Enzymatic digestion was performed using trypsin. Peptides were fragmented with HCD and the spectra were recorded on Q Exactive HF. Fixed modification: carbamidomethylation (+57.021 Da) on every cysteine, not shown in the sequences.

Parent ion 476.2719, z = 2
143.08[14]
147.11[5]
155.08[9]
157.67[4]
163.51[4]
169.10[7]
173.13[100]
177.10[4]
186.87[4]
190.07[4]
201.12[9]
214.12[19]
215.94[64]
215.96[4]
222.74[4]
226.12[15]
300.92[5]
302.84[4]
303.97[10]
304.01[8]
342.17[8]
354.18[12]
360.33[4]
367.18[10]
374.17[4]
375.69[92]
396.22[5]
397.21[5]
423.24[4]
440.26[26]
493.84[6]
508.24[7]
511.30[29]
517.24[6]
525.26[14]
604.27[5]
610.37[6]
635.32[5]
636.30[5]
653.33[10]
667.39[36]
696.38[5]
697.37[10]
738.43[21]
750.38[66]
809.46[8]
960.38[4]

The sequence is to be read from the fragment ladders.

For precursor m/z 476.2719 and charge 2+: neutral mass 950.529 Da.

y fragments, read from the C-terminus, starting with one water and one proton (19.018):
y? 440.26: +421.24 = a stretch that the mass alone does not identify
y? 511.30: +71.04 = A
y? 610.37: +99.07 = V
y? 667.39: +57.02 = G
y? 738.43: +71.04 = A
y? 809.46: +71.03 = A
Beyond the last y ion, up to the whole peptide (MH+): 142.08 = a gap consistent with A + A

b ladder from the N-terminus, baseline proton = 1.007:
b2 143.08: +142.07 = a gap consistent with A + A
b3 214.12: +71.04 = A
b? 342.17: +128.05 = a mass that would fit Q, or A + G

These steps get as far as <gap 142.07>AAGVA<gap 421.24>, leaving the gaps open.

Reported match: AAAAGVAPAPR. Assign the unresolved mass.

142.07: AA, 142.074 by calculation
421.24: PAPR, 421.244 by calculation
Total: 950.530 Da calculated, 950.529 Da from the precursor.

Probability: 99%
Ion assignments: 440.26 y4; 511.30 y5; 610.37 y6; 667.39 y7; 738.43 y8; 809.46 y9; 143.08 b2; 214.12 b3; 342.17 b5